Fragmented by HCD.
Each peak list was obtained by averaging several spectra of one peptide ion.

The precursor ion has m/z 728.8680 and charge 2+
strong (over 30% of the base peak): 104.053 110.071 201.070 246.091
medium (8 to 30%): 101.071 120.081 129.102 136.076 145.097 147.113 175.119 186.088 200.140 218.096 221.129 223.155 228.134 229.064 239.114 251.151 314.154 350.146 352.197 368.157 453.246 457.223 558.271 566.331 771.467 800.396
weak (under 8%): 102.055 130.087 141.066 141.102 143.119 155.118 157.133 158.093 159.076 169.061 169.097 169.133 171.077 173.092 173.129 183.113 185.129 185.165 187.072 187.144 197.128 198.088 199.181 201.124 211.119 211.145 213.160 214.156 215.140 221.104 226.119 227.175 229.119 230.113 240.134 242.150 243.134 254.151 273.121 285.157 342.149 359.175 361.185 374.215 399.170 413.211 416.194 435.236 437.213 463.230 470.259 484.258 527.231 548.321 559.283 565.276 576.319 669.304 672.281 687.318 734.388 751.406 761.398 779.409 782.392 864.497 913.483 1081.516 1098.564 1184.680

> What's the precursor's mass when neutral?
Using (m/z − 1.00728) × 2, the mass is 1455.721 Da.

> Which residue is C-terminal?
Methionine, M.

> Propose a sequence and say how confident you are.
* MNIGQILETHLGM, 99%

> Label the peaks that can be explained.
- 457.223: y4
- 558.271: y5
- 687.318: y6
- 800.396: y7
- 913.483: y8
- 1098.564: y10
- 246.091: b2
- 359.175: b3
- 416.194: b4
- 669.304: y6-H2O
- 782.392: y7-H2O
- 229.064: b2-NH3
- 342.149: b3-NH3
- 399.170: b4-NH3
- 527.231: b5-NH3
- 218.096: a2
- 285.157: int. NIG
- 350.146: int. ETH-H2O
- 352.197: int. THL
- 368.157: int. ETH
- 413.211: int. NIGQ
- 101.071: Imm-Q
- 102.055: Imm-E
- 104.053: Imm-M
- 110.071: Imm-H
- 559.283: y5 13C

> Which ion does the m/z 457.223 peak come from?
Ion: y4. m/z: 457.223. Corresponds to the last 4 residues (HLGM), charge 1+.

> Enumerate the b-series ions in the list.
b2, b3 and b4.